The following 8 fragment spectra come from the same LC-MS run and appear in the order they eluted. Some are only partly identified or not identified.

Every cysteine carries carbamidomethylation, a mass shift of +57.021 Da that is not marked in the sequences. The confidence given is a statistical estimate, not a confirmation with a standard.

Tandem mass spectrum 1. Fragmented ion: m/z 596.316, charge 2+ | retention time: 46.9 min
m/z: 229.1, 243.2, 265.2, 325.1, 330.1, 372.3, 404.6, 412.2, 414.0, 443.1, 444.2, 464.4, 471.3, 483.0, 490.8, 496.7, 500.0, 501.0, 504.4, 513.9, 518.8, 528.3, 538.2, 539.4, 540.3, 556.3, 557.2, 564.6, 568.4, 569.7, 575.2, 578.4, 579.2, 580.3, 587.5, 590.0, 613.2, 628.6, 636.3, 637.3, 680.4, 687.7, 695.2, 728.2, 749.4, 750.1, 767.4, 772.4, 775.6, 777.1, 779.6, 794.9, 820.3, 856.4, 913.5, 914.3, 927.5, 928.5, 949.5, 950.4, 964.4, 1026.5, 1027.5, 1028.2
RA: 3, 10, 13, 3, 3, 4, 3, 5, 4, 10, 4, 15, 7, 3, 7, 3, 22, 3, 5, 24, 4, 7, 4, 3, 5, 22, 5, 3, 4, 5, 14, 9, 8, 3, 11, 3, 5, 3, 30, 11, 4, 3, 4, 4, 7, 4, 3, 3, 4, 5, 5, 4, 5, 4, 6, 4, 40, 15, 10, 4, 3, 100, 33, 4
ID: IEEALGDKAVF [99%]
Theoretical neutral mass: 1190.6183 Da | Share of listed intensity explained: 64% | Backbone bonds with an ion: 7 of 10 | Protein: Beta-enolase (Eno3, P21550) | Observed mass: 1190.617 Da | Cleavage: one end was not made by the enzyme | Order taken from the database: I1-E2, G6-K8
Interpreted peaks: 243.2 b2+; 265.2 y2+; 372.3 b3+; 443.1 b4+; 464.4 b9++ or y4+; 513.9 b10++; 528.3 a5+; 538.2 b5-H2O+; 556.3 b5+; 557.2 b5+ 13C; 587.5 prec-H2O++; 636.3 y6+; 637.3 y6+ 13C; 749.4 y7+; 856.4 b8+; 927.5 b9+; 928.5 b9+ 13C; 949.5 y9+; 950.4 y9+ 13C; 1026.5 b10+; 1027.5 b10+ 13C

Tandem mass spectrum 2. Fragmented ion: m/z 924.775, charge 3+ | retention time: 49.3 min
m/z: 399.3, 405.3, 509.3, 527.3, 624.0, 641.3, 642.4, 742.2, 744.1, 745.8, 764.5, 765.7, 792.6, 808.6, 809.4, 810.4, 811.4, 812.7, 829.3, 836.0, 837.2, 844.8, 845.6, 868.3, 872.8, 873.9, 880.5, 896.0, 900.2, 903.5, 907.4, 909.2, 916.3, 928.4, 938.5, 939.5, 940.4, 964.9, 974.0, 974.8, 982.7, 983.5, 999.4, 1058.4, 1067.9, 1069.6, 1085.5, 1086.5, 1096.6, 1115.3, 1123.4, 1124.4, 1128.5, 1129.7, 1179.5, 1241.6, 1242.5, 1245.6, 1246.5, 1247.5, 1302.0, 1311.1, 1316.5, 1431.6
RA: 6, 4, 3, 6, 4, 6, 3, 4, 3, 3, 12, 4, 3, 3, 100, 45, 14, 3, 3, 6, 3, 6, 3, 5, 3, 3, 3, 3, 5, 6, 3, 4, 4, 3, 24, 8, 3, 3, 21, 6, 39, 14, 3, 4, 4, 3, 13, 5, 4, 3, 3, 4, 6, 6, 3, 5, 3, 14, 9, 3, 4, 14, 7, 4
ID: AYHEQLSVAEITNACFEPANQM[Oxidation]VK[Label:13C(6)] [99%]
Theoretical neutral mass: 2771.2990 Da | Share of listed intensity explained: 60% | Backbone bonds with an ion: 12 of 23 | Observed mass: 2771.303 Da | Order taken from the database: A1-S7, A9-E10, T12-N13, P18-A19, M22-K24
Interpreted peaks: 399.3 y3+; 509.3 y4-H2O+; 527.3 y4+; 641.3 y5+; 642.4 y5+ 13C; 764.5 b14++; 809.4 y7+; 810.4 y7+ 13C; 829.3 b7+; 928.4 b8+; 938.5 y8+; 939.5 y8+ 13C; 982.7 b17++; 1085.5 y9+; 1086.5 y9+ 13C; 1128.5 b10+; 1241.6 b11+; 1242.5 b11+ 13C; 1245.6 y10+; 1246.5 y10+ 13C; 1316.5 y11+

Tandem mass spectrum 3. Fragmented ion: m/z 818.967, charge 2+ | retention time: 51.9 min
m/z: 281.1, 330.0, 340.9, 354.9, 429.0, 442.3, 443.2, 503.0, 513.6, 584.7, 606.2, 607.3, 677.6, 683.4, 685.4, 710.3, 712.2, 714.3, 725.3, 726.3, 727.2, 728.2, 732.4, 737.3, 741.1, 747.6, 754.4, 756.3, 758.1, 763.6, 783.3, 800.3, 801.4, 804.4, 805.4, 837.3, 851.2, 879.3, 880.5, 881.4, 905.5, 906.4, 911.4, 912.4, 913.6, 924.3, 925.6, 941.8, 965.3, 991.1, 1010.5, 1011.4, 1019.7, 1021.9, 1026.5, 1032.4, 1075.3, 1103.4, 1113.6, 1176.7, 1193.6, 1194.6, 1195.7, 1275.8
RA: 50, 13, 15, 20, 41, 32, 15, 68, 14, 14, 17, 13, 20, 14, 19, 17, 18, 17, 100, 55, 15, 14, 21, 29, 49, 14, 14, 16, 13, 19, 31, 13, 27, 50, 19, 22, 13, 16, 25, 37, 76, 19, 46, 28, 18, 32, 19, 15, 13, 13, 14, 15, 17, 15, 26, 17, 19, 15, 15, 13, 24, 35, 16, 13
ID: YVVVTGITPTPLGEGK[Label:13C(6)] [75%]
Observed mass: 1635.919 Da
Interpreted peaks: 606.2 y6+; 714.3 b7-H2O+; 732.4 b7+; 804.4 y8+; 805.4 y8+ 13C; 905.5 y9+; 906.4 y9+ 13C; 1176.7 y12+; 1275.8 y13+

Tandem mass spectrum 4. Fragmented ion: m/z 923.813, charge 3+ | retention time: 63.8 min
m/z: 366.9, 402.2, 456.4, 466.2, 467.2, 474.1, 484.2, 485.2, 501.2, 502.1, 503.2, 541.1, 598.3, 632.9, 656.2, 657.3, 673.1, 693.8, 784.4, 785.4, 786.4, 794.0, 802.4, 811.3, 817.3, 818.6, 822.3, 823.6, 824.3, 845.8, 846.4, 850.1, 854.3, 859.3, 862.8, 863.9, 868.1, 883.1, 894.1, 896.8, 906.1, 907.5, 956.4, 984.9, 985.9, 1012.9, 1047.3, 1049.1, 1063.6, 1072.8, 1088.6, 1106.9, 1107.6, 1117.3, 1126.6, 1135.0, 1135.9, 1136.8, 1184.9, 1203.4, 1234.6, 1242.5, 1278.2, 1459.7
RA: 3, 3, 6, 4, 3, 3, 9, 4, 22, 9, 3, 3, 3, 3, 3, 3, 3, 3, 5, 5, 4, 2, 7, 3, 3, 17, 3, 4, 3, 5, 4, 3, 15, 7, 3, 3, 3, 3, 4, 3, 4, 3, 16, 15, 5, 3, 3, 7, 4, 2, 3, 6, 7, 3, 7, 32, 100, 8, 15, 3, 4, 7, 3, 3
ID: DATNVGDEGGFAPNILENK[Label:13C(6)]EALELLK[Label:13C(6)] [90%]
Theoretical neutral mass: 2768.4271 Da | Share of listed intensity explained: 39% | Backbone bonds with an ion: 7 of 25 | Protein: Alpha-enolase (Eno1, P17182) | Observed mass: 2768.417 Da | Order taken from the database: D1-N4, G6-D7, G10-F11, P13-K26
Interpreted peaks: 402.2 b4+; 484.2 b5-NH3+; 501.2 b5+; 502.1 b5+ 13C; 802.4 b8+; 818.6 y14++; 854.3 y15++; 859.3 b9+; 956.4 y17++; 984.9 y18++; 1049.1 y19++; 1063.6 b11+; 1135.0 y21++; 1184.9 y22++

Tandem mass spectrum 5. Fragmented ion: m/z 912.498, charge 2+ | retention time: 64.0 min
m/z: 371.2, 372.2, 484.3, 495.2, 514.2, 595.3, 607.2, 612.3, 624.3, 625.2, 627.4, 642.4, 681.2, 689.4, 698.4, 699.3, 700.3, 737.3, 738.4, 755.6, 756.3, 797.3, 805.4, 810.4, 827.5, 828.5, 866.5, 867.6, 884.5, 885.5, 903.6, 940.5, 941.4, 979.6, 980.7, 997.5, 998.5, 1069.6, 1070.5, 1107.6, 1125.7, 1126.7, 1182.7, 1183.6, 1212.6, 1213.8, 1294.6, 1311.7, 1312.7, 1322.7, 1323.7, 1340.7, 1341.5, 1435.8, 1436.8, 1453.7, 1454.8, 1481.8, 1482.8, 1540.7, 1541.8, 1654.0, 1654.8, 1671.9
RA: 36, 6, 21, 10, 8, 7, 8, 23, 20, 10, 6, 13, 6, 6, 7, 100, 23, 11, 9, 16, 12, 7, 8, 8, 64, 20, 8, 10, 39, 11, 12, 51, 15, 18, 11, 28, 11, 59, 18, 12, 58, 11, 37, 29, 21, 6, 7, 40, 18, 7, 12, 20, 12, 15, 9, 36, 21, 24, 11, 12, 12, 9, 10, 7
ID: TLQGLEIELQSQLSMK[Label:13C(6)] [80%]; alternatively TIQGLEIELQSQLSMK[Label:13C(6)] [15%]
These differ only by I and L, which have the same mass.
Observed mass: 1822.981 Da
Interpreted peaks for the leading candidate: 371.2 y3+; 484.3 y4+; 495.2 b5-H2O+; 595.3 y5-NH3+; 612.3 y5+; 624.3 b6-H2O+; 642.4 b6+; 681.2 y6-H2O+; 699.3 y6+; 700.3 y6+ 13C; 755.6 b7+; 805.4 y14++; 810.4 y7-NH3+; 827.5 y7+; 828.5 y7+ 13C; 866.5 b8-H2O+; 884.5 b8+; 885.5 b8+ 13C; 903.6 prec-H2O++; 940.5 y8+; 941.4 y8+ 13C; 979.6 b9-H2O+; 980.7 b9-H2O+ 13C; 997.5 b9+; 998.5 b9+ 13C; 1069.6 y9+; 1070.5 y9+ 13C; 1107.6 b10-H2O+; 1125.7 b10+; 1126.7 b10+ 13C; 1182.7 y10+; 1183.6 y10+ 13C; 1212.6 b11+; 1213.8 b11+ 13C; 1294.6 y11-NH3+; 1311.7 y11+; 1312.7 y11+ 13C; 1322.7 b12-H2O+; 1323.7 b12-NH3+; 1340.7 b12+; 1435.8 b13-H2O+; 1453.7 b13+; 1454.8 b13+ 13C; 1481.8 y13+; 1482.8 y13+ 13C; 1540.7 b14+; 1541.8 b14+ 13C; 1654.8 b15-NH3+; 1671.9 b15+

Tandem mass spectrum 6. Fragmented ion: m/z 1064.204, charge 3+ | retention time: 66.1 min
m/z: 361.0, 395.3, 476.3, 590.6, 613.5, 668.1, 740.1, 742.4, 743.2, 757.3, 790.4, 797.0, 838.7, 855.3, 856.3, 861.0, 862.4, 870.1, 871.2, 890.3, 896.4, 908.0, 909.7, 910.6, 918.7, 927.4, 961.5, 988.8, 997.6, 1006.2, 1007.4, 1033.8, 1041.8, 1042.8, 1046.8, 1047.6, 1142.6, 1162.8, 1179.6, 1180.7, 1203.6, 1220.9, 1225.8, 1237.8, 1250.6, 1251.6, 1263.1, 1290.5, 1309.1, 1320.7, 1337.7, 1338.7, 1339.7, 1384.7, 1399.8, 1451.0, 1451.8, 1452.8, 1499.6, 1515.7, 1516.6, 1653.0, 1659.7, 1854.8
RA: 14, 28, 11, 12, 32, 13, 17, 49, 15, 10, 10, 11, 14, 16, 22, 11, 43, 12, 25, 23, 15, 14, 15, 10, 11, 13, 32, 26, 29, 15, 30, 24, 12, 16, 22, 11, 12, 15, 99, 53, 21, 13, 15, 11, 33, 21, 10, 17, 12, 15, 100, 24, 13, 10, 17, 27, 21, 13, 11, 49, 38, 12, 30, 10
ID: EEATSGK[Label:13C(6)]M[Oxidation]QGTLEDQIISANPLLEAFGNAK[Label:13C(6)] [90%]
Theoretical neutral mass: 3189.5902 Da | Share of listed intensity explained: 52% | Backbone bonds with an ion: 13 of 29 | Observed mass: 3189.590 Da | Order taken from the database: E1-G6, K7-M8, Q9-T11, L12-E13, Q15-I16, N20-L22, A25-F26, G27-K30
Interpreted peaks: 395.3 y4+; 590.6 y11++; 613.5 y6+; 742.4 y7+; 743.2 y7+ 13C; 855.3 y8+; 856.3 b8+; 862.4 b16-H2O++ or b16-NH3++; 871.2 b16++; 918.7 b17-H2O++; 927.4 b17++; 997.6 b19-H2O++; 1142.6 b11+; 1179.6 y11+; 1180.7 y11+ 13C; 1250.6 y12+; 1251.6 y12+ 13C; 1309.1 y24++; 1320.7 y13-NH3+; 1337.7 y13+; 1338.7 y13+ 13C; 1384.7 b13+; 1451.0 y14+; 1451.8 y14+ 13C; 1499.6 b14+

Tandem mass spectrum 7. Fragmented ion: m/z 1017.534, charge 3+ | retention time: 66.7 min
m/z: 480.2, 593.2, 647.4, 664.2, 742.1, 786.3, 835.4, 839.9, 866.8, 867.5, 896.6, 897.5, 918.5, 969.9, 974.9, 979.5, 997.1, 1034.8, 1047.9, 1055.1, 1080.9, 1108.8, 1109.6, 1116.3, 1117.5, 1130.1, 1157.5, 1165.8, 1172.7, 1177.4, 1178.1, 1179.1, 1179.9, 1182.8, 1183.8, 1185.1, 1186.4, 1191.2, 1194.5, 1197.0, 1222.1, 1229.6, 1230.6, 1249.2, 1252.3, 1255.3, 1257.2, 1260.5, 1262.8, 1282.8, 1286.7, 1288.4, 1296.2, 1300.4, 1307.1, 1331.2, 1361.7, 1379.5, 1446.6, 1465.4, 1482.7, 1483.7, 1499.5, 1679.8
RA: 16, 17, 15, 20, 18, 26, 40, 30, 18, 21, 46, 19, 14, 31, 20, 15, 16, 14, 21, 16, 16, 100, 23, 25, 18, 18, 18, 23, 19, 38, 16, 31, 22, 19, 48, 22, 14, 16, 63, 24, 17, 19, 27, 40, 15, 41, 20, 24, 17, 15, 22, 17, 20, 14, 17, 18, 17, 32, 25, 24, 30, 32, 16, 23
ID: [Carbamyl]-HIADLAGNPDLVLPVPAFNVINGGSHAGNK [40%]
Observed mass: 3049.580 Da
Interpreted peaks: 480.2 b4+; 593.2 b5+; 664.2 b6+; 742.1 y15++; 835.4 b8+; 839.9 y17++; 896.6 y18++; 1108.8 y22++; 1165.8 y23++; 1191.2 b23++; 1194.5 y24++; 1229.6 y25++; 1286.7 y26++; 1379.5 y28++; 1482.7 y15+; 1483.7 y15+ 13C

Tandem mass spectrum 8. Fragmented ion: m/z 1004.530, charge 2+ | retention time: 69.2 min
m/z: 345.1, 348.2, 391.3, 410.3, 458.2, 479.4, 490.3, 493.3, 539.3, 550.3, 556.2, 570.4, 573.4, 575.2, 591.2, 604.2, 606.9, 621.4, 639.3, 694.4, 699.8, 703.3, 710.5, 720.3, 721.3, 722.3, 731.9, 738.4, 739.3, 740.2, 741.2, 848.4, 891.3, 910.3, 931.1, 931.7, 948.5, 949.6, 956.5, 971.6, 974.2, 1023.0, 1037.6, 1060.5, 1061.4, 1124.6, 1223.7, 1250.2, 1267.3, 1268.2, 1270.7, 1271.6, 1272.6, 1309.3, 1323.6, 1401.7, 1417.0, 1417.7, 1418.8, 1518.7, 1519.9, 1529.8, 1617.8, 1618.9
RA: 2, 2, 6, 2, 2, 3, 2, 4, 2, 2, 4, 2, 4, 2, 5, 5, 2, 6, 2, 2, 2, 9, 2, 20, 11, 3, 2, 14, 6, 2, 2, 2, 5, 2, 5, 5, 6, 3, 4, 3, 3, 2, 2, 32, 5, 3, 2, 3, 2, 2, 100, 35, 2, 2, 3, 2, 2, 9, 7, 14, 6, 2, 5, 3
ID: NLYVTFPIPDLQQYYK[Label:13C(6)] [99%]
Theoretical neutral mass: 2007.0449 Da | Share of listed intensity explained: 68% | Backbone bonds with an ion: 8 of 15 | Protein: Insulin-degrading enzyme (Ide, Q9JHR7) | Observed mass: 2007.045 Da | Order taken from the database: N1-Y3, P7-I8, P9-D10, L11-Q12, Y14-K16
Interpreted peaks: 391.3 b3+; 479.4 y3+; 591.2 b5+; 710.5 a6+; 720.3 b6-H2O+; 738.4 b6+; 739.3 b6+ 13C; 848.4 y6+; 948.5 b8+; 949.6 b8+ 13C; 1060.5 y8+; 1061.4 y8+ 13C; 1270.7 y10+; 1271.6 y10+ 13C; 1401.7 b12+; 1417.7 y11+; 1418.8 y11+ 13C; 1518.7 y12+; 1529.8 b13+; 1617.8 y13+; 1618.9 y13+ 13C

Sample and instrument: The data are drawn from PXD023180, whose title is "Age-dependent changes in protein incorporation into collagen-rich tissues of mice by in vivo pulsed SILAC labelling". The sample was prepared from Mus musculus. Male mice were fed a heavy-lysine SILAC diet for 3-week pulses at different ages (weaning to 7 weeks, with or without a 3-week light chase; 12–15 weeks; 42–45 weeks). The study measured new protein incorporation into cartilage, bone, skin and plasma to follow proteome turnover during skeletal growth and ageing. The sample: treatment: pulsed SILAC heavy lysine diet. Proteins were cut into peptides with trypsin. Precursor fragmentation: CID. Low-resolution MS/MS; allow 0.5 m/z on fragment masses.